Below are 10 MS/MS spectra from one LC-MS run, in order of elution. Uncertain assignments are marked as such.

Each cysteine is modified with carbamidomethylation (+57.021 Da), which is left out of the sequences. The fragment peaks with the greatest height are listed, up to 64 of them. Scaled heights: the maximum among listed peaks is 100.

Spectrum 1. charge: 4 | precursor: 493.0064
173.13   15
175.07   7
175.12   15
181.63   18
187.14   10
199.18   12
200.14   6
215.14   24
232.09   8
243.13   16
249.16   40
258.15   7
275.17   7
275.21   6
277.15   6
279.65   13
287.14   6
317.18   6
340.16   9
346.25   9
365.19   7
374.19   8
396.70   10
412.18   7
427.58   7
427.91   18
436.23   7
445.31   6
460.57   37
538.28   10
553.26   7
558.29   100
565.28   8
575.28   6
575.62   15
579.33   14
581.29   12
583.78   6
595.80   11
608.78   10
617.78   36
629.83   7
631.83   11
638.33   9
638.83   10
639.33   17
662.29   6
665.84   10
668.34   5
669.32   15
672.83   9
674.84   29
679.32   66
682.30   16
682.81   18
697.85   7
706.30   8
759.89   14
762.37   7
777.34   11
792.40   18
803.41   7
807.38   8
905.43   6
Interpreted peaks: 579.33: y5+ | 538.28: y9++ | 639.33: y11++ | 674.84: y12++ | 759.89: y14++ | 803.41: y15++ | 277.15: b2+ | 665.84: y12-H2O++ | 249.16: a2+
Best match: YLSSGIATTHCAKPPTHK
Est. probability: 90%
Other candidates: none

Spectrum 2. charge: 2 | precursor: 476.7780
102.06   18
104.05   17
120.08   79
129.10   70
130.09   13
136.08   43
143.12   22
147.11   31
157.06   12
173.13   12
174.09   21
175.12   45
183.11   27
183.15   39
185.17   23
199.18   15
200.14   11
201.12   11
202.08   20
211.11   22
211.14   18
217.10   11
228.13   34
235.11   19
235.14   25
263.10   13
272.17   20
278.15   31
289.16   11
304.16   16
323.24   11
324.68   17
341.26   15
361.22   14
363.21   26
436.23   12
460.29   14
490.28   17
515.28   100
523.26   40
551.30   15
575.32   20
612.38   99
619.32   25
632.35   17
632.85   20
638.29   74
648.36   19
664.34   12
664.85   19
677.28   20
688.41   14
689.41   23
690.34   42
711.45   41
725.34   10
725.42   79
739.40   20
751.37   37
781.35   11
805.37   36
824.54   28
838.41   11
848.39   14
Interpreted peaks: 147.11: y1+ | 515.28: y5+ | 725.42: y7+ | 363.21: y7++ | 228.13: b2+ | 129.10: y1-H2O+ | 130.09: y1-NH3+ | 211.11: b2-NH3+ | 200.14: a2+ | 102.06: E immonium
Best match: LNPLPAAEK
Est. probability: 90%
Other candidates: none
Looks chimeric with: FDDDVVSR (2+, m/z 476.72): 175.12: y1+ | 263.10: b2+ | 361.22: y3+ | 460.29: y4+ | 575.32: y5+ | 690.34: y6+ | 805.37: y7+

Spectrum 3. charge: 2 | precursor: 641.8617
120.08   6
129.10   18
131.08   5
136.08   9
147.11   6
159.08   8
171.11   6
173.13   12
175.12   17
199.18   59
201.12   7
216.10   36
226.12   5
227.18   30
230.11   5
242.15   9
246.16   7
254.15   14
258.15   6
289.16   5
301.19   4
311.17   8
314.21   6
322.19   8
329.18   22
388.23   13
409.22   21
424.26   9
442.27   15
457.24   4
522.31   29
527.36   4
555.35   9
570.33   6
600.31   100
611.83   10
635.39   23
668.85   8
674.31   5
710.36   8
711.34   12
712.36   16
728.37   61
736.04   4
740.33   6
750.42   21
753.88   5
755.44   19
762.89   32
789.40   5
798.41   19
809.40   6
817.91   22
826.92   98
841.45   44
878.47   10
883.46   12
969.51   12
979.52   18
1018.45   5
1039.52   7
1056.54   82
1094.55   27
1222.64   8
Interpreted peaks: 175.12: y1+ | 289.16: y2+ | 388.23: y3+ | 600.31: y5+ | 728.37: y6+ | 841.45: y7+ | 969.51: y8+ | 1056.54: y9+ | 227.18: b2+ | 314.21: b3+ | 442.27: b4+ | 555.35: b5+ | 710.36: y6-H2O+ | 711.34: y6-NH3+ | 1039.52: y9-NH3+ | 424.26: b4-H2O+ | 199.18: a2+ | 527.36: a5+ | 173.13: int(IS-CO) | 201.12: int(IS) | 216.10: int(SQ) | 226.12: int(QP) | 242.15: int(QI) | 457.24: int(SQIQ)
Best match: LISQIQPDVNR
Est. probability: 99%
Other candidates: none
Looks chimeric with: ASIGATSNKDTQDILYAR (3+, m/z 642.00): 159.08: b2+ | 246.16: y2+ | 329.18: b4+ | 409.22: y3+ | 522.31: y4+ | 635.39: y5+ | 750.42: y6+ | 878.47: y7+ | 979.52: y8+ | 1094.55: y9+ | 1222.64: y10+

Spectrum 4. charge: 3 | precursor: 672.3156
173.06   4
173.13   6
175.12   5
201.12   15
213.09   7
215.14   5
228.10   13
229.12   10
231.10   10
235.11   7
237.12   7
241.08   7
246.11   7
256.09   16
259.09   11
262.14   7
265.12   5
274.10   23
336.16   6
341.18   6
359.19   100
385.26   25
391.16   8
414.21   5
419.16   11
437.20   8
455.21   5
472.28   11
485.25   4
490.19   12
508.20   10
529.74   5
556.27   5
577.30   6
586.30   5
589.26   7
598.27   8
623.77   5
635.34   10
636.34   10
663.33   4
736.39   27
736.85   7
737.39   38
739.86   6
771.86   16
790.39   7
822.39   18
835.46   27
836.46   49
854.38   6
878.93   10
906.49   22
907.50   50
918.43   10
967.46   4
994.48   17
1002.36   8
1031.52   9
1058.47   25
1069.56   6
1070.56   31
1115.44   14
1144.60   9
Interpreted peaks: 175.12: y1+ | 556.27: y4+ | 1058.47: y8+ | 529.74: y8++ | 598.27: y9++ | 771.86: y12++ | 822.39: y13++ | 878.93: y14++ | 259.09: b2+ | 994.48: y8-CH4SO+ | 589.26: y9-H2O++ | 739.86: y12-CH4SO++ | 790.39: y13-CH4SO++ | 241.08: b2-H2O+ | 455.21: b4-H2O+ | 231.10: a2+
Best match: EELTAYLHPEEFPHM(+15.99)R
Est. probability: 90%
Other candidates: none

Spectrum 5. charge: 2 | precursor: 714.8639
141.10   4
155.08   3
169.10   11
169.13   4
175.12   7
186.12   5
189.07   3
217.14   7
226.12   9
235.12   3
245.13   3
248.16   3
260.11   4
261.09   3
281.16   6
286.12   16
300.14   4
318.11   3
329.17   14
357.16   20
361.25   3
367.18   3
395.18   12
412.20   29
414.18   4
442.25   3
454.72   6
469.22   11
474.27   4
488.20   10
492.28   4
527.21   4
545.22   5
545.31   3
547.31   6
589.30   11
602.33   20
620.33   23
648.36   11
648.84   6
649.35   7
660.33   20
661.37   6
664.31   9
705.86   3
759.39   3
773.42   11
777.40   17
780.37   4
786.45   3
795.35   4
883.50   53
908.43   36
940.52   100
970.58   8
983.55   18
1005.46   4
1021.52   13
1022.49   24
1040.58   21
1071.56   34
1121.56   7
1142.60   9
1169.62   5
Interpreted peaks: 175.12: y1+ | 589.30: y5+ | 660.33: y6+ | 773.42: y7+ | 983.55: y9+ | 492.28: y9++ | 1040.58: y10+ | 1169.62: y11+ | 260.11: b3+ | 705.86: parent-H2O++
Best match: AGMEGPLLAGEVER
Est. probability: 90%
Other candidates: none
Looks chimeric with: MGPAMGPALGAGIER (2+, m/z 714.36): 189.07: b2+ | 286.12: b3+ | 357.16: b4+ | 474.27: y4+ | 488.20: b5+ | 545.22: b6+ | 545.31: y5+ | 602.33: y6+ | 786.45: y8+ | 883.50: y9+ | 940.52: y10+ | 1071.56: y11+ | 1142.60: y12+

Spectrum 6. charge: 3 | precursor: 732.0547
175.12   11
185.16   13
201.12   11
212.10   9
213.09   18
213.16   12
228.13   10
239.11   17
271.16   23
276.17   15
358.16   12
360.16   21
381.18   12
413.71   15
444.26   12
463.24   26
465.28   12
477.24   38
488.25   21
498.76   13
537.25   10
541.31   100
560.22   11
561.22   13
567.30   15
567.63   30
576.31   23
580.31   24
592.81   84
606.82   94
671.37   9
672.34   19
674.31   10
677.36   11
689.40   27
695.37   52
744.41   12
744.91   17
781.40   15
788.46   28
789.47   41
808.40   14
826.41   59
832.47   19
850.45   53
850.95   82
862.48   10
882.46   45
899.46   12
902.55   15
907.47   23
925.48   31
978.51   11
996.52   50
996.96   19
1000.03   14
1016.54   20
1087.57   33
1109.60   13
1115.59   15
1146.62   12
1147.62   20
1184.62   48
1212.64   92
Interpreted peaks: 1087.57: y10+ | 1184.62: y11+ | 592.81: y11++ | 213.16: b2+ | 882.46: b9+ | 185.16: a2+
Best match: VLSMPPSVAQPPETEQLSVGK
Est. probability: 60%
Other candidates: none of these (confidence 40%)
Looks chimeric with: HTLITEMVALNPDFKPPADYKPPATR (4+, m/z 731.39): 175.12: y1+ | 239.11: b2+ | 444.26: y4+ | 465.28: b4+ | 541.31: y5+ | 695.37: b6+ | 826.41: b7+ | 832.47: y7+ | 925.48: b8+ | 996.52: b9+ | 1109.60: b10+ | 1115.59: y10+ | 1212.64: y11+

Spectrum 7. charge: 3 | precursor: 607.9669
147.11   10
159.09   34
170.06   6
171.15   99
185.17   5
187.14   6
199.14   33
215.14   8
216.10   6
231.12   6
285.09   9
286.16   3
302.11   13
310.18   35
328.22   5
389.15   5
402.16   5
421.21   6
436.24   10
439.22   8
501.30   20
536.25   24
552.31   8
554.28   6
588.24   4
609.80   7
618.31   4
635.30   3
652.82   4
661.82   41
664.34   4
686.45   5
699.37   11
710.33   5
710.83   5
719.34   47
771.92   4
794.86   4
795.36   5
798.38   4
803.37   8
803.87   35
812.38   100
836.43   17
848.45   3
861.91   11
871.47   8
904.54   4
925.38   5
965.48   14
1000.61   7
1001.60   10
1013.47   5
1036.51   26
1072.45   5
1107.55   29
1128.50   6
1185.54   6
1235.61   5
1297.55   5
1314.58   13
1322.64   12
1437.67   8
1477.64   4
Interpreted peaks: 147.11: y1+ | 310.18: y2+ | 439.22: y3+ | 552.31: y4+ | 699.37: y5+ | 836.43: y6+ | 965.48: y7+ | 1036.51: y8+ | 1107.55: y9+ | 554.28: y9++ | 1235.61: y10+ | 618.31: y10++ | 1322.64: y11+ | 661.82: y11++ | 1437.67: y12+ | 719.34: y12++ | 812.38: y13++ | 861.91: y14++ | 199.14: b2+ | 421.21: y3-H2O+ | 609.80: y10-NH3++ | 652.82: y11-H2O++ | 710.33: y12-H2O++ | 710.83: y12-NH3++ | 803.37: y13-H2O++ | 803.87: y13-NH3++ | 171.15: a2+ | 216.10: int(SQ) | 286.16: int(VW) | 302.11: int(WD) | 389.15: int(WDS) | 402.16: int(DSQA) | 159.09: W immonium
Best match: VVWDSQAAEHFLEYK
Est. probability: 99%
Other candidates: none

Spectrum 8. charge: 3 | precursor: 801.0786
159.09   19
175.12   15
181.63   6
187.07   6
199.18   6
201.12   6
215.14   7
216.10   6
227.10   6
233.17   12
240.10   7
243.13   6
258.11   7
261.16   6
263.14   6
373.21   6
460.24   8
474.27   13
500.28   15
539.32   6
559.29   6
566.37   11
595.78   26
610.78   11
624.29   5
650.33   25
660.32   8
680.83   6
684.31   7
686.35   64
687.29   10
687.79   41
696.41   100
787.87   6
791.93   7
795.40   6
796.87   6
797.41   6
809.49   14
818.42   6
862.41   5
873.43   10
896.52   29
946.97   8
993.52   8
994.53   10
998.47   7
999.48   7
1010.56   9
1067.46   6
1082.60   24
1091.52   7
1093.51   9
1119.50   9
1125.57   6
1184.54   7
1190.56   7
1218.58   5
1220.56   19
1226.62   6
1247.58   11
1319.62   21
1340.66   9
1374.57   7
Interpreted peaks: 175.12: y1+ | 500.28: y4+ | 696.41: y6+ | 809.49: y7+ | 896.52: y8+ | 1082.60: y9+ | 650.33: b6+ | 818.42: b8+ | 1091.52: b11+ | 1220.56: b12+ | 610.78: b12++ | 1319.62: b13+ | 660.32: b13++ | 796.87: b15++ | 787.87: b15-H2O++ | 795.40: parent-NH3+++ | 187.07: int(EG) | 201.12: int(SL) | 215.14: int(EL-CO) | 243.13: int(EL) | 159.09: W immonium
Best match: AAQHELPASEGEVWSLPVPVER
Est. probability: 90%
Other candidates: none

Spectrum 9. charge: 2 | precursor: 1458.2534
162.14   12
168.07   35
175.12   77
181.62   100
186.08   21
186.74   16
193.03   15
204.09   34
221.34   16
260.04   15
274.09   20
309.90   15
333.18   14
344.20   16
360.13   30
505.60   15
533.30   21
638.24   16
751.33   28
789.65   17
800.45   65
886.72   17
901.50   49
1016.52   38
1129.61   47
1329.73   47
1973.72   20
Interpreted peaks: 333.18: y3+ | 533.30: y5+ | 800.45: y8+ | 901.50: y9+ | 1016.52: y10+ | 1129.61: y11+ | 1329.73: y13+ | 638.24: b5+ | 751.33: b6+ | 360.13: int(CAQ)
Best match: FMCAQLPNPVLDSISIIDTPGILSGEK
Est. probability: 90%
Other candidates: none

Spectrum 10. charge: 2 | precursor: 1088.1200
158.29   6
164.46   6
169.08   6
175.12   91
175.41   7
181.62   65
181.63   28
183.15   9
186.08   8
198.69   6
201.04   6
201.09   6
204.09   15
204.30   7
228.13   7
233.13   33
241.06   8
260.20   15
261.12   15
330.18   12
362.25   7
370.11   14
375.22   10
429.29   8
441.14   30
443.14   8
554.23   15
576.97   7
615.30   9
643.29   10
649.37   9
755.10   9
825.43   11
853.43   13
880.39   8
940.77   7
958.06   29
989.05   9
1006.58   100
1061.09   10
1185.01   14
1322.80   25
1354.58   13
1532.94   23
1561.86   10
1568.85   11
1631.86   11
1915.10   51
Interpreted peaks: 260.20: y2+ | 375.22: y3+ | 1322.80: y12+ | 1532.94: y14+ | 1915.10: y18+ | 958.06: y18++ | 1006.58: y19++ | 261.12: b2+ | 643.29: b6+ | 853.43: b8+ | 233.13: a2+ | 330.18: a3+ | 615.30: a6+ | 825.43: a8+ | 228.13: int(NL) | 649.37: int(PMPLPL)
Best match: YPPGPMPLPLLGNLLQVDLK
Est. probability: 90%
Other candidates: none

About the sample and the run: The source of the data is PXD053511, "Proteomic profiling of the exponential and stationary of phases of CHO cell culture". Organism: Cricetulus griseus. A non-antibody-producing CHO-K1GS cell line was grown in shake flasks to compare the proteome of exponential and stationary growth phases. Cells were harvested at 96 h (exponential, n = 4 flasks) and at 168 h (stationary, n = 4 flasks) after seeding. The peptides come from proteins digested with trypsin. MS instrument: Orbitrap Eclipse | fragmentation: HCD.